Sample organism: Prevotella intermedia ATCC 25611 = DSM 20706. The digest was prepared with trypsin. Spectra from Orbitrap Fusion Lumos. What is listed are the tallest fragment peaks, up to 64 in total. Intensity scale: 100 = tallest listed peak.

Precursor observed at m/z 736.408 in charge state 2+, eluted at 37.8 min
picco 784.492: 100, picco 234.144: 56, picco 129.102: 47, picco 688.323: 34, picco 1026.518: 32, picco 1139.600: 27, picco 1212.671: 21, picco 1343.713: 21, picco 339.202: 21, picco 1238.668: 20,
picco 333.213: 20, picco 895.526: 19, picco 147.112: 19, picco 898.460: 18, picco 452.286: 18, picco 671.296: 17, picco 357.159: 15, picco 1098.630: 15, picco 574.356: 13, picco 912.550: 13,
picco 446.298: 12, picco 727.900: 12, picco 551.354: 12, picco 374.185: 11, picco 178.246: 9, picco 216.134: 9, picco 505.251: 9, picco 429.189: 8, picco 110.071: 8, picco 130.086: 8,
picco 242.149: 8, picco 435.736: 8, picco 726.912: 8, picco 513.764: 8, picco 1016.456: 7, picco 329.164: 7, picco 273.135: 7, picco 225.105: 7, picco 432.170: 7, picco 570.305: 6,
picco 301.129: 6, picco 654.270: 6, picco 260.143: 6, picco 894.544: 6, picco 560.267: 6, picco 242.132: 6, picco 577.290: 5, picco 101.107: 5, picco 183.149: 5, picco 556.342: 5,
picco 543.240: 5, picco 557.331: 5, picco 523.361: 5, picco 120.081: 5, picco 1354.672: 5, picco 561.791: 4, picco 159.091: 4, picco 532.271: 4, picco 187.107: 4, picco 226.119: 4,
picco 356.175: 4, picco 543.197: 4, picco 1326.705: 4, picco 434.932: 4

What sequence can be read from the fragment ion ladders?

The precursor is at m/z 736.408, its charge is 2+, and its neutral mass is 1470.801 Da.

y series, read from the C-terminus, beginning at water plus a proton (19.018):
y1 147.112: +128.094 = K
y2 234.144: +87.032 = S
y3 333.213: +99.069 = V
y4 446.298: +113.085 = L/I
y5 574.356: +128.058 = Q
y7 784.492: +210.136 = possibly L/I + P
y8 912.550: +128.058 = Q
y9 1098.630: +186.080 = W
y10 1212.671: +114.041 = N
y11 1343.713: +131.042 = M
Final y -> MH+: 128.10 = K

Stepping through the b ions from the N-terminus, beginning from a proton (1.007):
b2 260.143: +259.136 = possibly K + M
b3 374.185: +114.042 = N
b4 560.267: +186.082 = W
b5 688.323: +128.056 = Q
b7 898.460: +210.137 = possibly L/I + P
b8 1026.518: +128.058 = Q
b9 1139.600: +113.082 = L/I
b10 1238.668: +99.068 = V
Interval from the last b ion to the full peptide (MH+ less H2O): 215.13 = possibly K + S

These singly charged ions give only part of the sequence: KMNWQ<gap 210.137>QLVSK. I and L are not distinguished.

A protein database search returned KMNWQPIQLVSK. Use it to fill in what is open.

Gap 210.137 -> PI (210.137)
Total: 1470.802 Da calculated, 1470.801 Da from the precursor.

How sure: 0.99
Ion assignments: {"a1": 101.107, "y1-H2O": 129.102, "y1-NH3": 130.086, "y1": 147.112, "Imm-W": 159.091, "int VS": 187.107, "y2-H2O": 216.134, "int QP": 226.119, "y2": 234.144, "b2-H2O": 242.132, "int IQ": 242.149, "b2": 260.143, "int NW-CO": 273.135, "int NW": 301.129, "y3": 333.213, "int QPI": 339.202, "b3-H2O": 356.175, "b3-NH3": 357.159, "b3": 374.185, "int NWQ": 429.189, "int MNW": 432.170, "y4": 446.298, "int PIQL": 452.286, "b8-NH3++": 505.251, "b8++": 513.764, "a4": 532.271, "b4-NH3": 543.240, "int PIQLV": 551.354, "y5-H2O": 556.342, "y5-NH3": 557.331, "b4": 560.267, "b9-NH3++": 561.791, "b9++": 570.305, "y5": 574.356, "b5-NH3": 671.296, "b5": 688.323, "p-NH3++": 727.900, "y7": 784.492, "y8-H2O": 894.544, "y8-NH3": 895.526, "b7": 898.460, "y8": 912.550, "b8": 1026.518, "y9": 1098.630, "b9": 1139.600, "y10": 1212.671, "b10": 1238.668, "y11": 1343.713}